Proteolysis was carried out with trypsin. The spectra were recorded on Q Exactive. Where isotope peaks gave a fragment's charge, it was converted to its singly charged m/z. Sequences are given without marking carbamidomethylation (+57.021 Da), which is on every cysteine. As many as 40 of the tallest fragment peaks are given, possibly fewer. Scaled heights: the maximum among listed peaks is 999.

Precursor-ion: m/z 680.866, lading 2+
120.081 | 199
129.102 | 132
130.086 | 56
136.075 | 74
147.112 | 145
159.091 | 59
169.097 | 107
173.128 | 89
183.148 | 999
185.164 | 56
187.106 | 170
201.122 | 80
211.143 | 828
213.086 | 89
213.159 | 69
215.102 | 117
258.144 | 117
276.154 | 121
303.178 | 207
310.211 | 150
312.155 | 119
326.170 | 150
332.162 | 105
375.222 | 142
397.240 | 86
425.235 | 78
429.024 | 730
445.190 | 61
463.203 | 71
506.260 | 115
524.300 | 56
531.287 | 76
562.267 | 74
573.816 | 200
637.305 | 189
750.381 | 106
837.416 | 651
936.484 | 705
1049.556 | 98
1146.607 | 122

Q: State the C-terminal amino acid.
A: Lysine, i.e. K.

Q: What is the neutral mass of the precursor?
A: From (m/z − 1.00728) × 2 we get 1359.717 Da.

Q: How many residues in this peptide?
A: A total of 12 residues.

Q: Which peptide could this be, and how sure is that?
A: VDPLVSLMMVEK
Estimated probability: 99%
Lower-ranked matches: -

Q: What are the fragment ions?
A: y1 at 147.112, y2 at 276.154, y3 at 375.222, y4 at 506.260, y5 at 637.305, y6 at 750.381, y7 at 837.416, y8 at 936.484, y9 at 1049.556, y10 at 1146.607, y10^2 at 573.816, b2 at 215.102, b3 at 312.155, b4 at 425.235, b5 at 524.300, y1-H2O at 129.102, y1-NH3 at 130.086, y2-H2O at 258.144, a2 at 187.106, a4 at 397.240, int SL-CO at 173.128, int PL-CO at 183.148, int LV-CO at 185.164, int SL at 201.122, int PL at 211.143, int DP at 213.086, int LV at 213.159, int PLV at 310.211, int DPL at 326.170, int SLM at 332.162, int SLMM at 463.203

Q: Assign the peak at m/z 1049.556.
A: That's y9 at m/z 1049.556, in other words the last 9 residues (LVSLMMVEK), charge 1+.

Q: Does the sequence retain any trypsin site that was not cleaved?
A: The peptide contains none.

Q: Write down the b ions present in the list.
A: b2, b3, b4 and b5.

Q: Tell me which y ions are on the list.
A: y1, y2, y3, y4, y5, y6, y7, y8, y9 and y10.